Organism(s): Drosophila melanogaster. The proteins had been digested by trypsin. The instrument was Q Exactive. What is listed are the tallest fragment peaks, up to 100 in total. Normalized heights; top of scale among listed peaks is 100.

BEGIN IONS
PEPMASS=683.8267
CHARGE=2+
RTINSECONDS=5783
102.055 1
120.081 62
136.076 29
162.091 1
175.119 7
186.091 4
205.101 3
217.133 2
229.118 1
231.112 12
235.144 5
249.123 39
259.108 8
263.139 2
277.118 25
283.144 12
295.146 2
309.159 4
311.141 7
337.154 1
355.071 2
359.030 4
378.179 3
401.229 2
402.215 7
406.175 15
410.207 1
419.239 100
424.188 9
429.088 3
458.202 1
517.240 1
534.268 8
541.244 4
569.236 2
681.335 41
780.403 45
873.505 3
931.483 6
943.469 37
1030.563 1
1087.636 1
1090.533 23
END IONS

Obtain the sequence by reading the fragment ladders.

Since the precursor at m/z 683.8267 has charge 2+, its neutral mass is 1365.639 Da.

y series (read from the C-terminus; start 19.018, water plus a proton):
y1 175.119: +156.101 = R
y3 419.239: +244.120 = a gap that fits F + P, or L/I + M (order open)
y4 534.268: +115.029 = D
y5 681.335: +147.067 = F
y6 780.403: +99.068 = V
y7 943.469: +163.066 = Y
y8 1090.533: +147.064 = F
From the last y ion up to MH+: 276.11 = a gap that fits E + F (order open)

b ions read from the N-terminal end; the starting point is a proton (1.007):
b2 277.118: +276.111 = a gap that fits E + F (order open)
b3 424.188: +147.070 = F

That gives (276.111 Da)FYVFD(244.120 Da)R; these steps do not settle the rest.

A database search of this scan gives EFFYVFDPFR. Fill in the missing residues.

- EF: calculated 276.111, observed 276.111
- PF: calculated 244.121, observed 244.120
Peptide mass: 1365.639 Da (calculated).

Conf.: 99%
What each peak is: 419.239 -> y3, 120.081 -> imm(F), 780.403 -> y6, 681.335 -> y5, 249.123 -> a2, 943.469 -> y7, 136.076 -> imm(Y), 277.118 -> b2, 1090.533 -> y8, 406.175 -> b3-18, 283.144 -> FY-28 internal, 424.188 -> b3, 534.268 -> y4, 259.108 -> b2-18, 175.119 -> y1, 402.215 -> y3-17, 311.141 -> FY internal, 235.144 -> YV-28 internal, 263.139 -> YV internal, 569.236 -> b4-18, 295.146 -> FF internal, 401.229 -> y3-18, 410.207 -> FYV internal, 102.055 -> a1, 517.240 -> y4-17